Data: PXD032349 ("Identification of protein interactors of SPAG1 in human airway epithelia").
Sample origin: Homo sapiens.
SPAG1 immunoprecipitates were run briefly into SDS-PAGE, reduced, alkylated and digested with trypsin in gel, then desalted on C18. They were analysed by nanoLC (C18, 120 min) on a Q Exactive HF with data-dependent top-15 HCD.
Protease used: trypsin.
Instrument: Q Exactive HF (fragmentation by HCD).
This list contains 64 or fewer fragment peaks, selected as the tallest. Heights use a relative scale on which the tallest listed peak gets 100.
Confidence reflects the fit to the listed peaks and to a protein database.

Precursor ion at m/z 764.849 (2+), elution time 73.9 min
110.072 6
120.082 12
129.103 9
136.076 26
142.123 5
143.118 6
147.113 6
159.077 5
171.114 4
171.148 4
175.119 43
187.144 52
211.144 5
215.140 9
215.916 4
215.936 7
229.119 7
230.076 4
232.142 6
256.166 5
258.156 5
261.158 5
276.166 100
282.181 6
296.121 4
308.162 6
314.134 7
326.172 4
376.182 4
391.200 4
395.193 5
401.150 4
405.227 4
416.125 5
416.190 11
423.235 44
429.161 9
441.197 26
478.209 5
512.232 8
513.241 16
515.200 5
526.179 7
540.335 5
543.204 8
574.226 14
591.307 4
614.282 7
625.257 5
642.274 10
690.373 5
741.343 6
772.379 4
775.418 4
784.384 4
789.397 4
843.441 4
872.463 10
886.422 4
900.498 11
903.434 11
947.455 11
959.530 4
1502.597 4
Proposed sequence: TIPTDDNVVC[Trioxidation]FTR
Probability correct: 90%
Calculated monoisotopic mass: 1527.6875 Da | Bonds covered: 7 of 12 | Taxon: Homo sapiens | Order not fixed by the main ion series: T1-I2, P3-D6
Annotated peaks:
110.072 6 n/a
120.082 12 Imm-F
129.103 9 n/a
136.076 26 n/a
142.123 5 n/a
143.118 6 n/a
147.113 6 n/a
159.077 5 n/a
171.114 4 n/a
171.148 4 n/a
175.119 43 y1
187.144 52 a2
211.144 5 internal IP
215.140 9 b2
215.916 4 n/a
215.936 7 n/a
229.119 7 n/a
230.076 4 internal DN
232.142 6 n/a
256.166 5 n/a
258.156 5 y2-H2O
261.158 5 n/a
276.166 100 y2
282.181 6 n/a
296.121 4 internal PTD-H2O
308.162 6 n/a
314.134 7 internal PTD
326.172 4 n/a
376.182 4 n/a
391.200 4 n/a
395.193 5 n/a
401.150 4 n/a
405.227 4 y3-H2O
416.125 5 n/a
416.190 11 n/a
423.235 44 y3
429.161 9 internal PTDD
441.197 26 n/a
478.209 5 n/a
512.232 8 n/a
513.241 16 n/a
515.200 5 n/a
526.179 7 n/a
540.335 5 n/a
543.204 8 internal PTDDN
574.226 14 y4
591.307 4 n/a
614.282 7 n/a
625.257 5 n/a
642.274 10 internal PTDDNV
690.373 5 n/a
741.343 6 n/a
772.379 4 y6
775.418 4 n/a
784.384 4 n/a
789.397 4 n/a
843.441 4 n/a
872.463 10 n/a
886.422 4 y7
900.498 11 n/a
903.434 11 n/a
947.455 11 n/a
959.530 4 n/a
1502.597 4 n/a